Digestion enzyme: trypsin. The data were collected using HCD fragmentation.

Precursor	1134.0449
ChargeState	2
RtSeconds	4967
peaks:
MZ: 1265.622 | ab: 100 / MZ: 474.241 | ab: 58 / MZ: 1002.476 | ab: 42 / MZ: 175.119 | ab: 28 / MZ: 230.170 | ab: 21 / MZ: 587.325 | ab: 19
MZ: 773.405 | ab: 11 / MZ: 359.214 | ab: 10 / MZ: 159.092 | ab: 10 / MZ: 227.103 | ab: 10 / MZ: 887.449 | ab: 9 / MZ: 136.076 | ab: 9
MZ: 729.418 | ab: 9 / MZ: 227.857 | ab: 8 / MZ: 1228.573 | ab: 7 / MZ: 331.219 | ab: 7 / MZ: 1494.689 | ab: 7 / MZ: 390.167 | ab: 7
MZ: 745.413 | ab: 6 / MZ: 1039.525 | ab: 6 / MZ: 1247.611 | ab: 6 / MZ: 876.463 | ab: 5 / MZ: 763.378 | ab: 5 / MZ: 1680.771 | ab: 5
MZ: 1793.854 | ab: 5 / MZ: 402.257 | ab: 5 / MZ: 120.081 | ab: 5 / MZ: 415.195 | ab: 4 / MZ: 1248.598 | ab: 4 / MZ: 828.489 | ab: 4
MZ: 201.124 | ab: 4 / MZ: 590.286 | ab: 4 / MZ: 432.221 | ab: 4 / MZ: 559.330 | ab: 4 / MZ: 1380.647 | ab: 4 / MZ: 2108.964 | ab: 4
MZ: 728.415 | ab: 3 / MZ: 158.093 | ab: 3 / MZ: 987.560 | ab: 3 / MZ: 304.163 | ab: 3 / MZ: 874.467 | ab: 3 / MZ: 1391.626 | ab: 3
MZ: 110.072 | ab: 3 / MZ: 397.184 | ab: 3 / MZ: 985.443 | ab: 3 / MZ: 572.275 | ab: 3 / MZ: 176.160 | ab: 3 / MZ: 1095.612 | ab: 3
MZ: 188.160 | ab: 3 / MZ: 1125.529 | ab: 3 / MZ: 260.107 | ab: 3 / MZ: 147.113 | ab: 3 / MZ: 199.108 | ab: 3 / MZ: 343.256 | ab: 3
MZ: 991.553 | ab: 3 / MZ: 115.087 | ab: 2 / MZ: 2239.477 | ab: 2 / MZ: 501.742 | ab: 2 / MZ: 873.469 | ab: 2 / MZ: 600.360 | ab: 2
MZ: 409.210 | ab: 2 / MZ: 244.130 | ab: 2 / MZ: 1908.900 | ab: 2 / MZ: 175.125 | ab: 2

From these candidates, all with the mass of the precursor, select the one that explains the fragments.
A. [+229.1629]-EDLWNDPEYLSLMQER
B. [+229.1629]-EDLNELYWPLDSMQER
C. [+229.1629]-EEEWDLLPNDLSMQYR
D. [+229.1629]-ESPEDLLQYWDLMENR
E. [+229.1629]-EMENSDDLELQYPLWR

A. Per candidate, the matched b and y ions number 20 for A, 9 for B, 3 for C, 3 for D and 3 for E.

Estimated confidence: almost certain
Peak labels: 1265.622 y10; 474.241 b2; 1002.476 b6; 175.119 y1; 230.170 cleaved tag; 587.325 b3; 773.405 b4; 359.214 b1; 159.092 imm(W); 227.103 internal-PE; 887.449 b5; 136.076 imm(Y); 1228.573 b8; 331.219 a1; 1494.689 y12; 390.167 internal-PEY; 745.413 a4; 1039.525 y8; 1247.611 y10-H2O; 876.463 y7; 763.378 y6; 1680.771 y13; 1793.854 y14; 415.195 y3-NH3; 1248.598 y10-NH3; 201.124 internal-LS; 590.286 internal-PEYLS; 432.221 y3; 559.330 a3; 1380.647 y11; 158.093 y1-NH3; 304.163 y2; 1391.626 b9; 985.443 b6-NH3; 1125.529 prec-NH3^2; 260.107 internal-MQ; 199.108 internal-PE-CO; 1908.900 y15